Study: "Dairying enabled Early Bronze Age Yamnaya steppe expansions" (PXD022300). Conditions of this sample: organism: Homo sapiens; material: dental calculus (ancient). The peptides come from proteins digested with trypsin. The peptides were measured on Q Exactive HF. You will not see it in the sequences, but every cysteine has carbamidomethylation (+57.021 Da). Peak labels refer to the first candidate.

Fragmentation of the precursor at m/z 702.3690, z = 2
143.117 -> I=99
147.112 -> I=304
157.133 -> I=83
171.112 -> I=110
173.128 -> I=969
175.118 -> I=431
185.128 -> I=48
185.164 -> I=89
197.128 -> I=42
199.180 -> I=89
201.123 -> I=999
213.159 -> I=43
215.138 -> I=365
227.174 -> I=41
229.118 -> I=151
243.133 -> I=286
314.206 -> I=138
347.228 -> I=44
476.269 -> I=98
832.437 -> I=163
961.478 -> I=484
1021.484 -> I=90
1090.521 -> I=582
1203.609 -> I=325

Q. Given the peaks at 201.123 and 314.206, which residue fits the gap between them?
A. Here the gap is 113.083, a match for leucine or isoleucine (L/I) with its residue mass of 113.084.

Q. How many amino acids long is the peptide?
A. The peptide is 12 residues long.

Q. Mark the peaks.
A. 147.112: y1; 347.228: y3; 476.269: y4; 832.437: y7; 961.478: y8; 1090.521: y9; 1203.609: y10; 201.123: b2; 314.206: b3; 173.128: a2; 199.180: int. LL-CO; 215.138: int. LE-CO; 227.174: int. LL; 243.133: int. LE

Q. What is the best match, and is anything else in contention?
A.
  SLLEEDQIETVK - almost certain, 99%

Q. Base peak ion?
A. Peak m/z 201.123 -> b2: the first 2 residues (SL), charge 1+.

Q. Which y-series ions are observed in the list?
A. y1, y3, y4, y7, y8, y9 and y10.

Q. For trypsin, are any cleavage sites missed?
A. None were missed.

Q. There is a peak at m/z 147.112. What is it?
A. m/z 147.112: y1, the last residue (K), charge 1+.